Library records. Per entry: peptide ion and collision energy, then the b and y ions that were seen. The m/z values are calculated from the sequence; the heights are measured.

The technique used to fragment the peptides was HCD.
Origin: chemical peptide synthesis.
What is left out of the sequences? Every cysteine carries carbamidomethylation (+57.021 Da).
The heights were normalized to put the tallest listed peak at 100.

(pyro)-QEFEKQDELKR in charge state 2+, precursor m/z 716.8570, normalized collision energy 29
productMz 175.12, int 74.0, annotation y1
productMz 241.08, int 3.0, annotation b2
productMz 303.21, int 18.0, annotation y2
productMz 388.15, int 31.0, annotation b3
productMz 416.30, int 25.0, annotation y3
productMz 458.76, int 74.0, annotation y7++
productMz 517.19, int 10.0, annotation b4
productMz 523.29, int 26.0, annotation y8++
productMz 545.34, int 47.0, annotation y4
productMz 596.82, int 53.0, annotation y9++
productMz 645.29, int 5.0, annotation b5
productMz 660.37, int 69.0, annotation y5
productMz 773.35, int 17.0, annotation b6
productMz 788.43, int 100.0, annotation y6
productMz 888.37, int 21.0, annotation b7
productMz 916.52, int 39.0, annotation y7
productMz 1017.42, int 6.0, annotation b8
productMz 1045.56, int 9.0, annotation y8
productMz 1130.50, int 5.0, annotation b9
productMz 1192.63, int 1.0, annotation y9
productMz 1258.59, int 13.0, annotation b10

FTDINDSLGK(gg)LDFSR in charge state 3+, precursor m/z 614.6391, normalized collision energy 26
productMz 175.12, int 2.0, annotation y1
productMz 249.12, int 29.0, annotation b2
productMz 262.15, int 5.0, annotation y2
productMz 364.15, int 12.0, annotation b3
productMz 409.22, int 12.0, annotation y3
productMz 440.24, int 6.0, annotation y6++
productMz 468.75, int 15.0, annotation y7++
productMz 477.23, int 2.0, annotation b4
productMz 524.25, int 26.0, annotation y4
productMz 525.29, int 4.0, annotation y8++
productMz 568.81, int 7.0, annotation y9++
productMz 603.29, int 2.0, annotation b10++
productMz 626.32, int 7.0, annotation y10++
productMz 637.33, int 35.0, annotation y5
productMz 683.34, int 34.0, annotation y11++
productMz 706.30, int 3.0, annotation b6
productMz 717.35, int 1.0, annotation b12++
productMz 739.88, int 21.0, annotation y12++
productMz 790.88, int 3.0, annotation b13++
productMz 793.34, int 3.0, annotation b7
productMz 797.40, int 100.0, annotation y13++
productMz 847.92, int 50.0, annotation y14++
productMz 879.47, int 6.0, annotation y6
productMz 906.42, int 2.0, annotation b8
productMz 936.49, int 32.0, annotation y7
productMz 963.44, int 1.0, annotation b9
productMz 1049.57, int 7.0, annotation y8
productMz 1136.61, int 7.0, annotation y9
productMz 1251.63, int 4.0, annotation y10
productMz 1365.68, int 3.0, annotation y11

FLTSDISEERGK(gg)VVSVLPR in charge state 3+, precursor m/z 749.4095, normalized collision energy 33
productMz 175.12, int 6.0, annotation y1
productMz 261.16, int 19.0, annotation b2
productMz 272.17, int 5.0, annotation y2
productMz 362.21, int 4.0, annotation b3
productMz 385.26, int 3.0, annotation y3
productMz 571.36, int 5.0, annotation y5
productMz 612.88, int 5.0, annotation y10++
productMz 670.42, int 6.0, annotation y6
productMz 677.40, int 11.0, annotation y11++
productMz 785.44, int 37.0, annotation y13++
productMz 841.98, int 31.0, annotation y14++
productMz 899.49, int 22.0, annotation y15++
productMz 943.01, int 39.0, annotation y16++
productMz 993.53, int 100.0, annotation y17++
productMz 1050.08, int 7.0, annotation y18++